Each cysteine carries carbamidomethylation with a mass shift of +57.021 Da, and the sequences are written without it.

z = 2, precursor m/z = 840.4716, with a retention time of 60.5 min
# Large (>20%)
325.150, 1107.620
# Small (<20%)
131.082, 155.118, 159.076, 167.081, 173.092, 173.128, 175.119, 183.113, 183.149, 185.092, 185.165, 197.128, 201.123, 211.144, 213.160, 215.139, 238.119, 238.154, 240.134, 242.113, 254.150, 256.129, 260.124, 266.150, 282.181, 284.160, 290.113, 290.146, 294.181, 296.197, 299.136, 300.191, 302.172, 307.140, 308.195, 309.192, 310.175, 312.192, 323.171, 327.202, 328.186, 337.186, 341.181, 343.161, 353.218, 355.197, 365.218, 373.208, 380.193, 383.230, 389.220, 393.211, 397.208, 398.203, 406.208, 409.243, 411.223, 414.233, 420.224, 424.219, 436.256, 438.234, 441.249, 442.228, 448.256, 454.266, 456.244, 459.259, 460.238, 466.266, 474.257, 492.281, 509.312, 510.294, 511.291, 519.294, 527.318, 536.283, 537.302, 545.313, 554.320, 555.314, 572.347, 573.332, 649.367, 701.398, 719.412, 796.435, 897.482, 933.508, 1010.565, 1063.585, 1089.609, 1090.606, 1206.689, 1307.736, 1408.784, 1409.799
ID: LSATTVPLTFLFVDR, probability 0.99
Modifications: none; Chemical formula: C79H126N18O22; Theoretical neutral mass: 1678.9294 Da; Error: -0.5 ppm; Cleavages seen: 12 of 14; Protein match: Ret finger protein-like 2 (RFPL2, O75678); Taxon: Homo sapiens; Residues the ladder does not order: L1-S2, F12-V13
Interpreted peaks:
mz,ion
131.082,SA-CO internal
159.076,SA internal
173.092,AT internal
173.128,a(2)
175.119,y(1)
183.113,b(2)-H2O
183.149,PL-CO internal
197.128,VP internal
201.123,b(2)
211.144,PL internal
215.139,LT internal
242.113,SAT-H2O internal
254.150,b(3)-H2O
260.124,SAT internal
284.160,TTV-H2O internal
290.146,y(2)
294.181,PLT-H2O internal
302.172,TTV internal
312.192,PLT internal
355.197,b(4)-H2O
373.208,b(4)
456.244,b(5)-H2O
459.259,PLTF internal
474.257,b(5)
536.283,y(4)
545.313,y(9)-H2O²⁺
555.314,b(6)-H2O
572.347,PLTFL internal
649.367,y(5)
719.412,PLTFLF internal
796.435,y(6)
897.482,y(7)
1010.565,y(8)
1089.609,y(9)-H2O
1107.620,y(9)
1206.689,y(10)
1307.736,y(11)
1408.784,y(12)
1409.799,y(12)+i

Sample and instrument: The sample was prepared from Homo sapiens. Digestion enzyme: trypsin. Fragmentation mode: HCD.